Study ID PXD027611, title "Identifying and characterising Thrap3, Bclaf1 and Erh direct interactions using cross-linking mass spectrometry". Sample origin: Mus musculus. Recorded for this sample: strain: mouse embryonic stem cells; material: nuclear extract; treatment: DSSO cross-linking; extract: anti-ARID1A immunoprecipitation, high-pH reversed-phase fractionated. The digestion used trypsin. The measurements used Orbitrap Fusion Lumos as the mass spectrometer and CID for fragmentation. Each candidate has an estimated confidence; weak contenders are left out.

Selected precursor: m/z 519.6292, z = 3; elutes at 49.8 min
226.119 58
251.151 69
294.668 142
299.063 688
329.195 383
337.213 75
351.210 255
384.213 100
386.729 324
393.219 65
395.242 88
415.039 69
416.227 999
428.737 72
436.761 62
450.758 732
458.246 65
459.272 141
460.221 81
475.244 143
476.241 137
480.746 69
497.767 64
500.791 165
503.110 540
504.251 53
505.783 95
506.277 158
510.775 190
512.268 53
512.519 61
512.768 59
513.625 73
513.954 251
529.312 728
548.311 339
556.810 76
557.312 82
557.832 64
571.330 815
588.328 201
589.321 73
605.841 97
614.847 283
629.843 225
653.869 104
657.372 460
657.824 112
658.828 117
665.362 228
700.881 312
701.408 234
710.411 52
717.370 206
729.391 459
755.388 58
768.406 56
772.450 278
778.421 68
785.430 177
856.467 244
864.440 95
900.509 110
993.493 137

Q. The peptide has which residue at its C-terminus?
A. Arginine [R].

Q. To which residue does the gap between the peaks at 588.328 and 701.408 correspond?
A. Here the gap is 113.080, a match for leucine or isoleucine (L/I) with its residue mass of 113.084.

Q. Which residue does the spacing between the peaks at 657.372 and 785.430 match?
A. That is a gap of 128.058, so it matches glutamine (Q) (residue mass 128.059).

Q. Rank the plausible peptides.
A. HLSHLLAQQLSPGR
Match confidence: high, 99%

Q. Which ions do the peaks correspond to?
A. 251.151 = b2, 294.668 = b5²⁺, 329.195 = y3, 351.210 = b6²⁺, 384.213 = y7-H2O²⁺, 386.729 = b7²⁺, 393.219 = y7²⁺, 416.227 = y4, 428.737 = y8²⁺, 450.758 = b8²⁺, 475.244 = b4, 505.783 = b9-H2O²⁺, 506.277 = b9-NH3²⁺, 513.625 = p-H2O³⁺, 513.954 = p-NH3³⁺, 529.312 = y5, 571.330 = b10²⁺, 588.328 = b5, 605.841 = b11-H2O²⁺, 614.847 = b11²⁺, 653.869 = y12²⁺, 657.372 = y6, 701.408 = b6, 710.411 = y13²⁺, 768.406 = y7-NH3, 772.450 = b7, 785.430 = y7, 856.467 = y8, 900.509 = b8

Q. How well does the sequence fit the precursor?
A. The expected m/z is 519.6267, making the error +4.8 ppm.

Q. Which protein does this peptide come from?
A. ATP-dependent DNA helicase Q5 (Recql5, Q8VID5), residues 935 to 948.

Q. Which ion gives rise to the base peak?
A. That peak, m/z 416.227, is y4: the last 4 residues (SPGR), charge 1+.

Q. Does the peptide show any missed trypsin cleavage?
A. Zero.